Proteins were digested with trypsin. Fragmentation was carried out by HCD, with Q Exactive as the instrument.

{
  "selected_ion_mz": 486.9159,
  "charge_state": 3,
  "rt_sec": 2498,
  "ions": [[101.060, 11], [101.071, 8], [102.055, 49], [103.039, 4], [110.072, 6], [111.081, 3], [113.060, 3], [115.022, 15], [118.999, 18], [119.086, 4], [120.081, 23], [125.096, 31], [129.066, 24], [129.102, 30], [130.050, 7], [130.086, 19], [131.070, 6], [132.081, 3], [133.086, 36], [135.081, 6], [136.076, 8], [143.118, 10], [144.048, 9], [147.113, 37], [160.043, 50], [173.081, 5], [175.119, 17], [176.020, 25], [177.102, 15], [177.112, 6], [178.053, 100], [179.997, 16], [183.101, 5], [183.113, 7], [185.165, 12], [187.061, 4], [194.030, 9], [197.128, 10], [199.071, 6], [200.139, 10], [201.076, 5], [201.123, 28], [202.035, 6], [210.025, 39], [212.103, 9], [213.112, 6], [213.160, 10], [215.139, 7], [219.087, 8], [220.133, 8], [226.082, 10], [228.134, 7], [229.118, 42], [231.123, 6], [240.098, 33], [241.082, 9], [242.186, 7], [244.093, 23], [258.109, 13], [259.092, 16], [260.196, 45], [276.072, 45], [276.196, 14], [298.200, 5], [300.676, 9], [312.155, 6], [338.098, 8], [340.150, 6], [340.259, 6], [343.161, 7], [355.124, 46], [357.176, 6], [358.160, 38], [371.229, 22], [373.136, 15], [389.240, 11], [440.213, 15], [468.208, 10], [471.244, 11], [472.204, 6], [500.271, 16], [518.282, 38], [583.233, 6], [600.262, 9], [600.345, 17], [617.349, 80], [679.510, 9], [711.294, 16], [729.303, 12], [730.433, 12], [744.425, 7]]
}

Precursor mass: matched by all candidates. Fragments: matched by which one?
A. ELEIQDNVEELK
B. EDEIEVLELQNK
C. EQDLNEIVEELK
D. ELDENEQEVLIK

Chosen: C (EQDLNEIVEELK). Matches among the b and y ions: 5 for A, 2 for B, 10 for C and 3 for D.

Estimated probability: 0.99
Explained peaks: 147.11 y1, 260.20 y2, 389.24 y3, 518.28 y4, 617.35 y5, 730.43 y6, 258.11 b2, 373.14 b3, 600.26 b5, 729.30 b6, 129.10 y1-18, 130.09 y1-17, 242.19 y2-18, 371.23 y3-18, 500.27 y4-18, 240.10 b2-18, 241.08 b2-17, 355.12 b3-18, 468.21 b4-18, 583.23 b5-17, 711.29 b6-18, 102.06 a1, 340.15 int. VEE-18, 343.16 int. DLN, 357.18 int. QDL, 358.16 int. VEE, 471.24 int. EIVE, 472.20 int. DLNE, 101.07 immonium Q